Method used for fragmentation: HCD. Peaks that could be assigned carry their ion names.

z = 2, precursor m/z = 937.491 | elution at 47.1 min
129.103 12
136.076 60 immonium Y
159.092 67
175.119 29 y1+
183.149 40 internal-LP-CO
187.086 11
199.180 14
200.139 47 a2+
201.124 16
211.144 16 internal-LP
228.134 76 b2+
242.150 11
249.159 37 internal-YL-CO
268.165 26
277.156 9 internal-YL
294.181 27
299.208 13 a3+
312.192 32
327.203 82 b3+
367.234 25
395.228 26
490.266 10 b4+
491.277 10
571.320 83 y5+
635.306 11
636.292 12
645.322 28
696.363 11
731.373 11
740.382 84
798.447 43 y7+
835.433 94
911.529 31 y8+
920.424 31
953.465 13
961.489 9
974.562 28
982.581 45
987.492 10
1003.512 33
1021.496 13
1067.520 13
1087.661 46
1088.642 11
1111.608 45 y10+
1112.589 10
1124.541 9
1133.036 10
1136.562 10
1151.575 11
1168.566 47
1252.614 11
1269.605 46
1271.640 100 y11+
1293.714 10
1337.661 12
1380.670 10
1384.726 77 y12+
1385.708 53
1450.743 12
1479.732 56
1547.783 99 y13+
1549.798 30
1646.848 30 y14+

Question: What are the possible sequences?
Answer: NLVYLC(+57.02)EALNLPEVAR
P(correct): 0.99

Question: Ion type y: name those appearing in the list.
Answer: y1, y5, y7, y8, y10, y11, y12, y13 and y14.

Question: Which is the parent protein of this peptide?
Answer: UDP-glucose 6-dehydrogenase (UGDH, O60701), residues 283 to 298.